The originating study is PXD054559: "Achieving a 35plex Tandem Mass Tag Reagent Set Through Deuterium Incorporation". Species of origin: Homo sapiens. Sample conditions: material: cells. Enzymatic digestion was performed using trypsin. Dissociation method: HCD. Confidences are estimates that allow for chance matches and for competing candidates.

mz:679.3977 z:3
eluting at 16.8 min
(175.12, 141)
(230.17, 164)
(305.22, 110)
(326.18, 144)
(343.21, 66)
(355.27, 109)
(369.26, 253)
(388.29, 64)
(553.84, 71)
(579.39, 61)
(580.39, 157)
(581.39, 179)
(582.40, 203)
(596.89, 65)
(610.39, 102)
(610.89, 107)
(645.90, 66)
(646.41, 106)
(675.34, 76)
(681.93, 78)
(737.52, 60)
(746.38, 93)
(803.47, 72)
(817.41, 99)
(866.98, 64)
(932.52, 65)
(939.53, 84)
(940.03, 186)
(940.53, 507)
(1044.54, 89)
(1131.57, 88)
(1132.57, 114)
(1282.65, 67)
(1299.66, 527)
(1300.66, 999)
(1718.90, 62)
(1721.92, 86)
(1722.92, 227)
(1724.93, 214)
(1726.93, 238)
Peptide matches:
#1 (tmtpro)-K(tmtpro)PASGGLAASSSAPAR [high, 99%]
Modified residues: a TMTpro tag on the N-terminus and a TMTpro tag on K1
Elemental formula: C75[13C]14H152N22[15N]4O27
Calculated monoisotopic mass: 2035.1671 Da
Mass error: +2.0 ppm
Intensity explained: 35%
Bonds covered: 9 of 15
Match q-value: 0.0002
From protein: DNA mismatch repair protein Msh3 (MSH3, P20585)
Protein positions: 5-20
Fragment annotation: y1 = 175.12, cleaved tag = 305.22, y3-NH3 = 326.18, y3 = 343.21, b1 2+ = 369.26, b6 2+ = 553.84, b7 2+ = 610.39, b7 2+ M+1 = 610.89, b8 2+ = 645.90, y7 = 675.34, b1 = 737.52, y8 = 746.38, y9 = 817.41, y12 = 1044.54, y13 = 1131.57, y13 M+1 = 1132.57, y15 = 1299.66